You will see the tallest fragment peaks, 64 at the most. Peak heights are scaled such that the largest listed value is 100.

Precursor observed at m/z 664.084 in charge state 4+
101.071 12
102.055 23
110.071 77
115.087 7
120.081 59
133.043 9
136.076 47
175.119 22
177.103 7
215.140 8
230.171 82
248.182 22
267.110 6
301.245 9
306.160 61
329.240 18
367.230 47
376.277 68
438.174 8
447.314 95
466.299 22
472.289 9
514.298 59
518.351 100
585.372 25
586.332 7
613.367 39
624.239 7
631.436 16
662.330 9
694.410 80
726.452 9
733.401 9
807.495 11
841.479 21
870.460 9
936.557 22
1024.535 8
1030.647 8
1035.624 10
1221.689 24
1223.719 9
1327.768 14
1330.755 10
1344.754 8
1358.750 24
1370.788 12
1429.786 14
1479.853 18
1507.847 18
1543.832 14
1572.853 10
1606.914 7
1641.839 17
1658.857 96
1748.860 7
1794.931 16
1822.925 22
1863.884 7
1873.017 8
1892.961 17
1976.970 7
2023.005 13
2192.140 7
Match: (tmt)-HFVLDEC(cam)DK(tmt)M(ox)LEQLDMR [secure, 99%]
Modifications: a TMT 6/10/11-plex tag on the N-terminus, carbamidomethylation on C7, a TMT 6/10/11-plex tag on K9 and oxidation on M10
Elemental formula: C108[13C]8H187N27[15N]2O35S3
Bonds covered: 8 of 16
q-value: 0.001
Source protein: ATP-dependent RNA helicase DDX39A (DDX39A, O00148)
Precursor neutral mass: 2652.307 Da
Order taken from the database: E6-E12, Q13-D15
Peak assignments:
imm. Q: 101.071
imm. E: 102.055
imm. H: 110.071
imm. F: 120.081
imm. C(cam): 133.043
y1: 175.119
whole tag: 230.171
y2: 306.160
b1: 367.230
b2: 514.298
a3: 585.372
b3: 613.367
y5: 662.330
b4: 726.452
b5: 841.479
y9-CH4SO: 1344.754
y12-CH4SO: 1748.860
y13-CH4SO: 1863.884
y14-CH4SO: 1976.970

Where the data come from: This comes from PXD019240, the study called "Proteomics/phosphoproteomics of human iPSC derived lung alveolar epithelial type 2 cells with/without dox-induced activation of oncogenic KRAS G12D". Species: Homo sapiens. The sample: strain: iPSC line with NKX2-1 GFP and SFTPC tdTomato reporters; material: iPSC-derived alveolar epithelial type 2 cells; genotype: doxycycline-inducible KRAS G12D in AAVS1; extract: whole proteome; tmt mix: doxycycline vs vehicle. Proteins were digested with trypsin. Acquisition was done on Q Exactive HF-X. Charge deconvolution was applied to those fragments whose charge was readable.